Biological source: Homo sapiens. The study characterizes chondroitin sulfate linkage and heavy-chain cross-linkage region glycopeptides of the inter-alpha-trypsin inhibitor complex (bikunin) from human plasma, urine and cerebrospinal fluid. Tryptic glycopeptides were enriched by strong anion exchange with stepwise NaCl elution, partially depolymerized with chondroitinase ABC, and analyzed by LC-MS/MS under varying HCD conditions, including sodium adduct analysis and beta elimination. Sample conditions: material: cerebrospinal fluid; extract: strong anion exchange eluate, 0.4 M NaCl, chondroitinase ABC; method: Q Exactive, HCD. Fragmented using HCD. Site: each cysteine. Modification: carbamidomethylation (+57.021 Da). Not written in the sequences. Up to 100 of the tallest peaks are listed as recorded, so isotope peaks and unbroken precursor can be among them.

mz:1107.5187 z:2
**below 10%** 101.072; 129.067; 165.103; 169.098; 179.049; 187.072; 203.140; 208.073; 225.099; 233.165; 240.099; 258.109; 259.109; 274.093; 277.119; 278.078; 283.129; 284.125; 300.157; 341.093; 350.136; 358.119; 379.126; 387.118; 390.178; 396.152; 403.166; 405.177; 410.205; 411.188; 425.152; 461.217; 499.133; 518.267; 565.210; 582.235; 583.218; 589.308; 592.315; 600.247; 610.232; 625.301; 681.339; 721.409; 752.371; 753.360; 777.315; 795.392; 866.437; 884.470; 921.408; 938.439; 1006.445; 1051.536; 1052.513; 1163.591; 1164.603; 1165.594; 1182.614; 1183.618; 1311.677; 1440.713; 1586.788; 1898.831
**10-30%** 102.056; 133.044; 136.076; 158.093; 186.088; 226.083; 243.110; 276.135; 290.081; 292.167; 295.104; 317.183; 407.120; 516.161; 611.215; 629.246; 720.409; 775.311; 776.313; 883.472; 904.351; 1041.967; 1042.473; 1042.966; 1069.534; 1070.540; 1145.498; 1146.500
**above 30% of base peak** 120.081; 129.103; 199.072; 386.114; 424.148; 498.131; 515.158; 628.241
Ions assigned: 203.140 -> y2 +AL; 317.183 -> y3 +N; 592.315 -> y5 +FQ; 720.409 -> y6 +K; 883.472 -> y7 +Y; 1069.534 -> y9 +GE; 1182.614 -> y10 +L; 1586.788 -> y13 +FEQ; 226.083 -> b2 +(pyro)-QN; 386.114 -> b3 +C; 515.158 -> b4 +E; 628.241 -> b5 +L; 775.311 -> b6 +F; 904.351 -> b7 +E; 1145.498 -> b9 +QL; 1006.445 -> b16++; 1041.967 -> b17++ +A; 300.157 -> y3-NH3; 866.437 -> y7-NH3; 1052.513 -> y9-NH3; 208.073 -> b2-H2O; 498.131 -> b4-NH3; 610.232 -> b5-H2O; 611.215 -> b5-NH3; 358.119 -> a3; 600.247 -> a5; 158.093 -> NA-CO internal; 186.088 -> NA internal; 187.072 -> GE internal; 240.099 -> EQ-H2O internal; 243.110 -> QN internal; 258.109 -> EQ internal; 259.109 -> FE-H2O internal; 276.135 -> FQ internal; 277.119 -> FE internal; 290.081 -> CE internal; 292.167 -> YK internal; 350.136 -> GEY internal; 390.178 -> FQN internal; 403.166 -> CEL internal; 405.177 -> FEQ internal; 461.217 -> FQNA internal; 518.267 -> LFEQ internal; 101.072 -> immonium Q; 102.056 -> immonium E; 120.081 -> immonium F; 133.044 -> immonium C(cam); 136.076 -> immonium Y; 387.118 -> b3 13C; 499.133 -> b4-NH3 13C; 516.161 -> b4 13C; 629.246 -> b5 13C; 721.409 -> y6 13C; 776.313 -> b6 13C; 777.315 -> b6 13C2; 884.470 -> y7 13C; 1042.473 -> b17++ 13C; 1042.966 -> b17++ 13C2; 1070.540 -> y9 13C; 1146.500 -> b9 13C; 1183.618 -> y10 13C
Best candidate: (pyro)-QNCELFEQLGEYKFQNAL, 99%
Modifications: cyclisation to pyroglutamate on the N-terminus; Elemental formula: C99H144N24O32S; Monoisotopic mass: 2213.0099 Da; Bond coverage: 14 of 17; Organism: Homo sapiens; Measured neutral mass: 2213.023 Da; Stretches of unproven order: Q1-N2, G10-E11, F14-Q15